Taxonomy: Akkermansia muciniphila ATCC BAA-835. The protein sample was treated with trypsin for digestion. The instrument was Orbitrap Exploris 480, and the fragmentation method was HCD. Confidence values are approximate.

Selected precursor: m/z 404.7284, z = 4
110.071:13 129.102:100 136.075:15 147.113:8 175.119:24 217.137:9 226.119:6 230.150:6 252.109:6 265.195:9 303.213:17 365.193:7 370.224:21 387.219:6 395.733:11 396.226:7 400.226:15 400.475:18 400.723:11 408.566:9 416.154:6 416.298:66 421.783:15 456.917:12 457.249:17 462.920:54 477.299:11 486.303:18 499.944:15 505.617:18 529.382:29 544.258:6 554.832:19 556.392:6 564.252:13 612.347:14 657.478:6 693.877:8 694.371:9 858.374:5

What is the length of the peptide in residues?
The peptide has 13 residues.

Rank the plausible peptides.
TKYDHEANKLLKR (firm)

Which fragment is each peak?
| m/z | ion |
|---|---|
| 175.119 | y1 |
| 303.213 | y2 |
| 416.298 | y3 |
| 529.382 | y4 |
| 265.195 | y4^2 |
| 657.478 | y5 |
| 421.783 | y7^2 |
| 486.303 | y8^2 |
| 554.832 | y9^2 |
| 370.224 | y9^3 |
| 612.347 | y10^2 |
| 408.566 | y10^3 |
| 693.877 | y11^2 |
| 462.920 | y11^3 |
| 505.617 | y12^3 |
| 230.150 | b2 |
| 544.258 | b9^2 |
| 477.299 | y8-H2O^2 |
| 400.226 | precursor-H2O^4 |
| 400.475 | precursor-NH3^4 |
| 416.154 | YDH internal |
| 110.071 | immonium H |
| 136.075 | immonium Y |
| 400.723 | precursor-NH3^4+i |

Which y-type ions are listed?
y1, y2, y3, y4, y5, y7, y8, y9, y10, y11 and y12.

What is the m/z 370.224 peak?
m/z 370.224 = y9^3; the last 9 residues (HEANKLLKR), charge 3+.

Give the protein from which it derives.
Uncharacterized protein (Amuc_1473, B2UL22), residues 153 to 165.